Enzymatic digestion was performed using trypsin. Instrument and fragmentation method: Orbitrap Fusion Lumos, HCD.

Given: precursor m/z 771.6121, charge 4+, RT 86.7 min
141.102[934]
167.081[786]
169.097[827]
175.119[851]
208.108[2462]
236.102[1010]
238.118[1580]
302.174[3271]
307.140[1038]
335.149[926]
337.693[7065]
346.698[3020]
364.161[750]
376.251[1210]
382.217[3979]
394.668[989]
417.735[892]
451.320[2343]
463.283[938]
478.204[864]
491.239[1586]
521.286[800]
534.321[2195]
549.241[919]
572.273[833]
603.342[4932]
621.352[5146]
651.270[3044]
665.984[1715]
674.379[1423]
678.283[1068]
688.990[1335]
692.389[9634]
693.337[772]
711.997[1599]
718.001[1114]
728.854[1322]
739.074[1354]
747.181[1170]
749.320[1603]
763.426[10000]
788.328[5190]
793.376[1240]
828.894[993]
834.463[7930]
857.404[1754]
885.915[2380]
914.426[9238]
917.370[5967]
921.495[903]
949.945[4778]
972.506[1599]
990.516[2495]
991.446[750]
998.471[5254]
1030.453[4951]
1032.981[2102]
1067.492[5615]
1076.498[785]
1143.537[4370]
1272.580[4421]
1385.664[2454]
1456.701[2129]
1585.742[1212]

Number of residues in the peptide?
Its length is 28 residues.

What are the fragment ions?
[(763.426, "b6"), (692.389, "b5"), (914.426, "y17²⁺"), (834.463, "b7"), (917.370, "y7"), (998.471, "y19²⁺"), (788.328, "y6"), (621.352, "b4"), (1030.453, "y8"), (603.342, "b4-H2O"), (949.945, "y18²⁺"), (1272.580, "y10"), (1143.537, "y9"), (651.270, "y5"), (990.516, "b9-H3PO4"), (1385.664, "y11"), (885.915, "y16²⁺"), (534.321, "b3"), (1456.701, "y12"), (1032.981, "y20-H3PO4²⁺"), (857.404, "y15²⁺"), (665.984, "y19³⁺"), (491.239, "y4"), (674.379, "b5-H2O"), (728.854, "y12²⁺"), (793.376, "y13²⁺"), (1585.742, "y13"), (376.251, "b1"), (828.894, "y14²⁺"), (394.668, "y6²⁺"), (463.283, "b2"), (141.102, "internal PA-CO"), (335.149, "y2"), (921.495, "b8"), (175.119, "y1"), (572.273, "y9²⁺"), (169.097, "internal PA"), (1076.498, "y21-H3PO4²⁺"), (693.337, "y11²⁺")]

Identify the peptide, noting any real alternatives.
[TMTpro]-ASASAAASS[Phospho]PAGGGAEALELLEHC[Carbamidomethyl]GVC[Carbamidomethyl]R - firm, 99%

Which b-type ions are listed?
b1, b2, b3, b4, b5, b6, b7 and b8.

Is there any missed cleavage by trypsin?
Missed sites: 0.

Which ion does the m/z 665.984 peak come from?
The identity of the m/z 665.984 peak is y19³⁺: the last 19 residues (PAGGGAEALELLEHCGVCR), charge 3+.

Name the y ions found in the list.
y1, y2, y4, y5, y6, y7, y8, y9, y10, y11, y12, y13, y14, y15, y16, y17, y18 and y19.